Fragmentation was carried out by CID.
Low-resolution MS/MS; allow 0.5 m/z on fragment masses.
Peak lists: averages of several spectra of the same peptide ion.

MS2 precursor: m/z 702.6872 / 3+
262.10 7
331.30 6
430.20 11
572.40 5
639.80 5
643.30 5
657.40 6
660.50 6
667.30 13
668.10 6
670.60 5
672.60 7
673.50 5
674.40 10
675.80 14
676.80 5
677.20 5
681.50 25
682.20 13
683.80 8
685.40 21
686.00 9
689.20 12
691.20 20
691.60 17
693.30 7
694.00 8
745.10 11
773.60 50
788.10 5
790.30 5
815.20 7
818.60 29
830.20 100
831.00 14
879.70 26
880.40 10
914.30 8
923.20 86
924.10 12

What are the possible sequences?
NM[Oxidation]SVIGGLC[Carbamidomethyl]LVASDTFIHR [99%]

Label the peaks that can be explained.
| m/z | ion |
|---|---|
| 572.40 | y4 |
| 745.10 | y13^2+ |
| 773.60 | y14^2+ |
| 830.20 | y15^2+ |
| 879.70 | y16^2+ |
| 923.20 | y17^2+ |
| 262.10 | b2 |
| 430.20 | b4-H2O |
| 657.40 | b7-H2O |